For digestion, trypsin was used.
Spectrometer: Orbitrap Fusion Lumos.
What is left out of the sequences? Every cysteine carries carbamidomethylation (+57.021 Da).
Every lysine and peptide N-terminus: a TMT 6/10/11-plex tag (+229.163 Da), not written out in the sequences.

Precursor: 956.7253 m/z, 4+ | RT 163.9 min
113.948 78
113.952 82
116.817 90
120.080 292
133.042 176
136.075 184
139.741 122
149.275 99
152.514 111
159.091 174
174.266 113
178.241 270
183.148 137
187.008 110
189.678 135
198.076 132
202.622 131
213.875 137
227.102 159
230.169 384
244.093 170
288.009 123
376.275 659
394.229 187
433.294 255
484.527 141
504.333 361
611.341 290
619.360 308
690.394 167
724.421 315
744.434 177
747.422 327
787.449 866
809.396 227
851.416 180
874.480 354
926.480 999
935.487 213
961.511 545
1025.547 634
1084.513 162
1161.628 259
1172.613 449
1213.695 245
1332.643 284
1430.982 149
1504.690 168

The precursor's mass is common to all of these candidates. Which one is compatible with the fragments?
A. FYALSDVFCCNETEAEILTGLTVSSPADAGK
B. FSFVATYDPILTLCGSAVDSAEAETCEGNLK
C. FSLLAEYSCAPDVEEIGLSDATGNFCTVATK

Option: A; peptide: FYALSDVFCCNETEAEILTGLTVSSPADAGK. b and y ions matched to peaks: 16 for A, 3 for B and 1 for C.

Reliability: confident, 99%
Peak annotations: 376.275 is y1, 433.294 is y2, 504.333 is y3, 619.360 is y4, 690.394 is y5, 787.449 is y6, 394.229 is y6^2+, 874.480 is y7, 961.511 is y8, 1161.628 is y10, 611.341 is b3, 724.421 is b4, 926.480 is b6, 1025.547 is b7, 1172.613 is b8, 1332.643 is b9, 244.093 is internal NE, 120.080 is Imm-F, 133.042 is Imm-C(cam), 136.075 is Imm-Y, 230.169 is tag ion